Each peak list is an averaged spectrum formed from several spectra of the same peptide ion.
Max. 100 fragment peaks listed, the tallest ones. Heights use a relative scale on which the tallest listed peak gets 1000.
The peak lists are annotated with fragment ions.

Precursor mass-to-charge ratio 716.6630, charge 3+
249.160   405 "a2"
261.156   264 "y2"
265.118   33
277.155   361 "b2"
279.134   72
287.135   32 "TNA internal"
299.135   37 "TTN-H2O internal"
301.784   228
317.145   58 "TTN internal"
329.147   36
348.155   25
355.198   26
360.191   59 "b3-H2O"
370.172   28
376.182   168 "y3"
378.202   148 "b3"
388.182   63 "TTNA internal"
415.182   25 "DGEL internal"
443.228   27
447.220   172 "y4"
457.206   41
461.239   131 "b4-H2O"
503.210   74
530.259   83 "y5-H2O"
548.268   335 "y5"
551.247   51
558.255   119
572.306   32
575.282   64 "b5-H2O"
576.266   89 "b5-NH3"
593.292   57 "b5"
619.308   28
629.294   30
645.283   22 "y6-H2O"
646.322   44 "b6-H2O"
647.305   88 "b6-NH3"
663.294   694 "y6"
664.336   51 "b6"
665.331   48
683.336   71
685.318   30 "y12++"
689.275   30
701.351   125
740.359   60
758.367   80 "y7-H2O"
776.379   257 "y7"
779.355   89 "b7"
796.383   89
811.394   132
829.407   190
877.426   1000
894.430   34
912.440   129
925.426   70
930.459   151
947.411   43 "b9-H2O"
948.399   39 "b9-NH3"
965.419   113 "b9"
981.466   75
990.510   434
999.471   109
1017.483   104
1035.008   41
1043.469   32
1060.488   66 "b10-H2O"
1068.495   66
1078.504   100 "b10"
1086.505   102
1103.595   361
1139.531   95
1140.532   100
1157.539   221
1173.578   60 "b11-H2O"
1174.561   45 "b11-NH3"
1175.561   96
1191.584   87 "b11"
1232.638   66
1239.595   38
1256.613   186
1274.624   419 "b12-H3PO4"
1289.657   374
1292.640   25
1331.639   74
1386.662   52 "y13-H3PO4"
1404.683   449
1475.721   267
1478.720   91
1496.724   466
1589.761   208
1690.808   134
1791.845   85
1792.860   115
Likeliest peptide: LYTTNADGELIT(ph)IDTADNK, 40%; LYTT(ph)NADGELITIDTADNK, 35%; LYT(ph)TNADGELITIDTADNK, 20%
Source protein: Uncharacterized protein YncE (yncE, P76116); Protein positions: 199-217

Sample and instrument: The biological source of the sample is Escherichia coli. Fragmentation used: HCD.